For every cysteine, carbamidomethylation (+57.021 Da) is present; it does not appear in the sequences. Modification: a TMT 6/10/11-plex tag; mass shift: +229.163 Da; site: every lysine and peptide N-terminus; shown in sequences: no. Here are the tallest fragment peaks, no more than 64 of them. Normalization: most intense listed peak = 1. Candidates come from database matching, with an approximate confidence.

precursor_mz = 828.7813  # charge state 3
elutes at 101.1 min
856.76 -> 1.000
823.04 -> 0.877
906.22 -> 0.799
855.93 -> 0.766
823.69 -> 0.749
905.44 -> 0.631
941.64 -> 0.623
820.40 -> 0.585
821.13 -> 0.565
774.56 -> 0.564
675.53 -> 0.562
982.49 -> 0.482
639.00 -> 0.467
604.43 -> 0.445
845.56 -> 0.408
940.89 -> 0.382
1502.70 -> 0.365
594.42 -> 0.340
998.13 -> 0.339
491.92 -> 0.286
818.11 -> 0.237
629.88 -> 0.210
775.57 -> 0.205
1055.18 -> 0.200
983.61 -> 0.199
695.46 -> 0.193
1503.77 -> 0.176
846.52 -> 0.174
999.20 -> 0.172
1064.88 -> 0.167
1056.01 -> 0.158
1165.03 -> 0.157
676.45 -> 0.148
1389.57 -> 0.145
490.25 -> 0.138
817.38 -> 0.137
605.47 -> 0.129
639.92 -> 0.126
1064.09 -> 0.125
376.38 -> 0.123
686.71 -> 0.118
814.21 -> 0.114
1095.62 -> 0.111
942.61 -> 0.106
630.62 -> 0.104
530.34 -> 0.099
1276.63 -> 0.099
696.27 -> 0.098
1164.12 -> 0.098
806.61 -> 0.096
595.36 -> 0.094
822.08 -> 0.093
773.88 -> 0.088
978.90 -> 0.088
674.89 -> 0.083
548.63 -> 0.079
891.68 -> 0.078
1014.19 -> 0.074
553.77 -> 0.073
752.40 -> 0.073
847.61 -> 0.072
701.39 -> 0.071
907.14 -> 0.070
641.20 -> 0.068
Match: QTAGNSCGTVALLHAVANNK (very strong)
Molecular formula: C99[13C]8H180N30[15N]2O33S; Theoretical neutral mass: 2483.3320 Da; Matched intensity: 59%; Organism: Sparus aurata; Residues whose order the peaks leave open: T2-A3, G4-N5, S6-T9, V10-A11
Peak assignments:
823.04: precursor-18^3
855.93: b_15^2
905.44: b_16^2
820.40: b_14^2
774.56: y_5
675.53: y_4
982.49: y_7
639.00: b_11^2
604.43: y_3
845.56: y_6
1502.70: b_13
594.42: b_10-18^2
998.13: b_18^2
491.92: y_7^2
629.88: b_11-18^2
775.57: y_5 13C
1055.18: b_19^2 or y_19-18^2
983.61: y_7 13C
695.46: b_12^2
1503.77: b_13 13C
846.52: y_6 13C
676.45: y_4 13C
1389.57: b_12
490.25: y_2
605.47: y_3 13C
1064.09: y_19^2
376.38: y_1
1095.62: y_8
530.34: b_3
1276.63: b_11
548.63: y_8^2
553.77: b_9^2
701.39: b_5

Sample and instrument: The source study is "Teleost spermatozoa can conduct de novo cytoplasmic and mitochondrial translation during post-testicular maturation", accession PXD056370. Species: Sparus aurata. Proteins were subjected to digestion with trypsin. Fragmentation method: CID. Fragment tolerance: 0.5 m/z.